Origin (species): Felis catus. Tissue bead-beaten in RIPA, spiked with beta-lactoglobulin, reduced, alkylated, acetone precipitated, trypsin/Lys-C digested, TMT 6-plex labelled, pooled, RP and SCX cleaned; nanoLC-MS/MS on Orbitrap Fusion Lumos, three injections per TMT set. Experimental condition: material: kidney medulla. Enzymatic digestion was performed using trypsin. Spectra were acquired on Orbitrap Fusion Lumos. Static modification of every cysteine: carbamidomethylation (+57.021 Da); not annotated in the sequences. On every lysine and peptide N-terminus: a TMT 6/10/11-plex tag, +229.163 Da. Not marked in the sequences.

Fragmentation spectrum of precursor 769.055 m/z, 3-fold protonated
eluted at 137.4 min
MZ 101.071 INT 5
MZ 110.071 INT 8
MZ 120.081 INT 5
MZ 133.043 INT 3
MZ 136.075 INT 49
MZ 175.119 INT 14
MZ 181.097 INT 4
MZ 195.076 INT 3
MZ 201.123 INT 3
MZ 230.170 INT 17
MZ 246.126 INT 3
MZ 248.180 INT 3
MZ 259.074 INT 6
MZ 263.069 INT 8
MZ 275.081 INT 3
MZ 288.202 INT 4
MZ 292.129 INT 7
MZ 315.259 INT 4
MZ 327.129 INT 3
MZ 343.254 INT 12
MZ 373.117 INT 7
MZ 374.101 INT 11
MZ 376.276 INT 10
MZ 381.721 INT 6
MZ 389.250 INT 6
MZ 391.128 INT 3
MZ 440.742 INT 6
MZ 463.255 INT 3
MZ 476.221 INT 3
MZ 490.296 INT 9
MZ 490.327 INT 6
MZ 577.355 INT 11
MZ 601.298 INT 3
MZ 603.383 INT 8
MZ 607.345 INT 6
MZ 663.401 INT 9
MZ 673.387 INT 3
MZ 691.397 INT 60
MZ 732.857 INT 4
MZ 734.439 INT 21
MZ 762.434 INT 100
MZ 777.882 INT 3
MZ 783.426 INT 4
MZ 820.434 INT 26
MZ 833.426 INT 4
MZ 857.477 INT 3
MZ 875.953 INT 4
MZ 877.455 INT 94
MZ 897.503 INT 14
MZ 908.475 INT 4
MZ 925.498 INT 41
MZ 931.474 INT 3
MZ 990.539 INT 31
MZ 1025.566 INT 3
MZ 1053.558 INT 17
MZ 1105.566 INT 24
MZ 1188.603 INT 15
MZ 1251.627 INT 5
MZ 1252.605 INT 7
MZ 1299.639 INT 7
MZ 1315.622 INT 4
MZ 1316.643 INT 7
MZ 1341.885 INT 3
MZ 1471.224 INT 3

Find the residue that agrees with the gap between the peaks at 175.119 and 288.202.
The gap is 113.083, which matches leucine or isoleucine (L/I), residue mass 113.084.

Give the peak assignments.
- 175.119: y1 +R
- 288.202: y2 +L
- 389.250: y3 +T
- 490.296: y4 +T
- 603.383: y5 +I
- 820.434: y7 +GC
- 877.455: y8 +G
- 990.539: y9 +L
- 1105.566: y10 +D
- 1252.605: y11 +M[Oxidation]
- 343.254: b1 +L
- 490.327: b2 +F
- 577.355: b3 +S
- 691.397: b4 +N
- 762.434: b5 +A
- 925.498: b6 +Y
- 1053.558: b7 +Q
- 1315.622: b9 +M[Oxidation]D
- 1188.603: y11-CH4SO
- 673.387: b4-H2O
- 908.475: b6-NH3
- 1251.627: b9-CH4SO
- 315.259: a1
- 663.401: a4
- 734.439: a5
- 897.503: a6
- 1025.566: a7
- 263.069: int. M[Oxidation]D
- 275.081: int. GGC
- 292.129: int. YQ
- 391.128: int. QM[Oxidation]D
- 476.221: int. CITT
- 101.071: imm(Q)
- 120.081: imm(F)
- 133.043: imm(C(cam))
- 136.075: imm(Y)
- 230.170: cleaved tag

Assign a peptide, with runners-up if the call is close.
LFSNAYQM[Oxidation]DLGGCITTLR
Probability: 0.99

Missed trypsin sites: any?
Missed sites: 0.

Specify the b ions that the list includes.
b1, b2, b3, b4, b5, b6, b7 and b9.

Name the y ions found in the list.
y1, y2, y3, y4, y5, y7, y8, y9, y10 and y11.